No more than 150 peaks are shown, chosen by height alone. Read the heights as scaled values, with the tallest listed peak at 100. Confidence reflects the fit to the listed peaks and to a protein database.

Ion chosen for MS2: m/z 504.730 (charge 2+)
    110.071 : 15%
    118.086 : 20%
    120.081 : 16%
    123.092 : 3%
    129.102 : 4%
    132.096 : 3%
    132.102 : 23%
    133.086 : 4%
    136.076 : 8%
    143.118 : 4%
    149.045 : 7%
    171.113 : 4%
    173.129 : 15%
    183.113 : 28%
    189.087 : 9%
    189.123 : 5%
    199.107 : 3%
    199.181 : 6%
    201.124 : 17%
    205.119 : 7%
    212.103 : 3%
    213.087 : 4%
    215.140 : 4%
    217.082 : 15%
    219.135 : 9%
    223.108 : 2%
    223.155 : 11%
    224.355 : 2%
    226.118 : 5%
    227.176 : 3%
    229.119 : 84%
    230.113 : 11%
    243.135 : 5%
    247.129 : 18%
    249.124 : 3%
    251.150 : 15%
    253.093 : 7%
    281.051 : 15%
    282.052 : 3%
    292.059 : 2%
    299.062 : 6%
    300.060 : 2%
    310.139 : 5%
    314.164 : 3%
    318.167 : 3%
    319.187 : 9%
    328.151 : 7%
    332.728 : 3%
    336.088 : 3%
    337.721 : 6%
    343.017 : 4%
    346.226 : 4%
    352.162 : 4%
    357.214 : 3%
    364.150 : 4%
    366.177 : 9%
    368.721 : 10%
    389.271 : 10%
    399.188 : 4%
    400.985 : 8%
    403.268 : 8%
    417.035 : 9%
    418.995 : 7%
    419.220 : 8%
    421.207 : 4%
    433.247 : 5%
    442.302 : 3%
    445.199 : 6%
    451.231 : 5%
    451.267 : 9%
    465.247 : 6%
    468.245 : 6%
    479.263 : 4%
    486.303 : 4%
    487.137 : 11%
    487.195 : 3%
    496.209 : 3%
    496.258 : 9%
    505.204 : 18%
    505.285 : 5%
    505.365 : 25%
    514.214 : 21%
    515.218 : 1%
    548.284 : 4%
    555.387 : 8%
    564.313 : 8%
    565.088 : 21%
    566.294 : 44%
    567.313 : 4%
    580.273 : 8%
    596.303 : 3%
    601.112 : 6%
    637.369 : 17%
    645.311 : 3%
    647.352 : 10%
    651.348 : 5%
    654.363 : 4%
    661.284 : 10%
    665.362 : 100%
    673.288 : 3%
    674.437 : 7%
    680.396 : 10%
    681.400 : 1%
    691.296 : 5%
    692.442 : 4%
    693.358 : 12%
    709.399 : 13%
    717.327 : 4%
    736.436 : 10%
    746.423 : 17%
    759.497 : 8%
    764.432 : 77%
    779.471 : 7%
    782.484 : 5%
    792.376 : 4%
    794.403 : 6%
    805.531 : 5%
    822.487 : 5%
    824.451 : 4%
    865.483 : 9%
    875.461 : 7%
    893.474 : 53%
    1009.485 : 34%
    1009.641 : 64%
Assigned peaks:
immonium F 120.081
y1 132.102
a2 189.087
b2 217.082
y2-H2O 229.119
y2 247.129
y3 318.167
b3 364.150
y6 645.311
b6-H2O 673.288
b6 691.296
y7 792.376
Sequence: SEFPTEADL - good
Elemental formula: C44H65N9O18 | Calculated mass: 1007.4448 Da | Share of listed intensity explained: 14% | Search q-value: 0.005 | From protein: Amyloid beta precursor like protein 2 (APLP2, Q06481) | Residues: 238-246 | Species: Homo sapiens | Measured neutral mass: 1007.445 Da | Residues whose order the peaks leave open: S1-E2, P4-E6

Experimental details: The sample under study is from Homo sapiens. Experimental condition: material: primary tumor tissue (colon); clinical group: colorectal adenocarcinoma; extract: HLA class I peptides (W6/32 immunoprecipitation). Data were acquired on peptides that had not been treated with a protease. These spectra were measured on Orbitrap Ascend.